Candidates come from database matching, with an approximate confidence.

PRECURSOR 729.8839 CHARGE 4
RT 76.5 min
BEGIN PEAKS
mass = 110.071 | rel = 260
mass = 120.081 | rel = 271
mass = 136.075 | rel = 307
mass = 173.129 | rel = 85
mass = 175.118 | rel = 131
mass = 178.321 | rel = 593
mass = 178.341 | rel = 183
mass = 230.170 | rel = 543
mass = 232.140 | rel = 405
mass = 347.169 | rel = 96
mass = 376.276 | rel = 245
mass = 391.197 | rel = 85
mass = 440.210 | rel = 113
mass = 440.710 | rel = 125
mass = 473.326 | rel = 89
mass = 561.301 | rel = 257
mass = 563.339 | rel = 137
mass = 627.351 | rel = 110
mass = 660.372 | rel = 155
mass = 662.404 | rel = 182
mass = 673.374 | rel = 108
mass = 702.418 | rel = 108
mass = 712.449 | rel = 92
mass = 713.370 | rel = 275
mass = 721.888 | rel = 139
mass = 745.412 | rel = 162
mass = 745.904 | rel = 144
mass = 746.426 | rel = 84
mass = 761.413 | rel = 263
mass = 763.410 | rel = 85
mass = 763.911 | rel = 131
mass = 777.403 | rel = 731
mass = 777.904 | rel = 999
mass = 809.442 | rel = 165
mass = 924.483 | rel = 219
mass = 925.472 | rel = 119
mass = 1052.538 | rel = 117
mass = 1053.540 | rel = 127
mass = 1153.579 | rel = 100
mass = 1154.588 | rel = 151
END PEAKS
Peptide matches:
- [TMT6plex]-YVAVM[Oxidation]PPHIGDQPLTGAYTVTLDGR, 99%
Formula: C128[13C]4H207N32[15N]O39S; Calculated mass: 2915.5054 Da; Precursor error: +0.4 ppm; Cleavages seen: 15 of 24; Protein: Flavin reductase (NADPH) (BLVRB, P30043); Protein positions: 146-170; Neutral mass: 2915.506 Da; Order not fixed by the main ion series: Y1-A3, P6-I9, G10-D11, P13-L14, G16-A17, T21-L22
Assigned peaks:
m/z 175.118: y_1
m/z 232.140: y_2
m/z 347.169: y_3
m/z 561.301: y_5
m/z 660.372: y_6
m/z 761.413: y_7
m/z 924.483: y_8
m/z 1052.538: y_10
m/z 1153.579: y_11
m/z 563.339: b_3
m/z 662.404: b_4
m/z 809.442: b_5
m/z 627.351: b_9++
m/z 713.370: b_11++
m/z 777.403: b_12++
m/z 110.071: immonium H
m/z 136.075: immonium Y
m/z 230.170: tag ion
m/z 777.904: b_12++ iso1
m/z 1053.540: y_10 iso1

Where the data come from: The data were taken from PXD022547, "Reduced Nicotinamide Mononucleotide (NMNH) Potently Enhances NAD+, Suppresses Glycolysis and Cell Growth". The specimen is from Homo sapiens. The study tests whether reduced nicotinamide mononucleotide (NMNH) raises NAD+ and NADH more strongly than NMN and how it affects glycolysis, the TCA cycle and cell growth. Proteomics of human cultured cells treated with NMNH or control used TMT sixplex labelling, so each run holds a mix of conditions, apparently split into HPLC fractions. Experimental condition: material: cultured cells. Protease: trypsin. Fragment spectra were generated by HCD and measured on Orbitrap Fusion Lumos.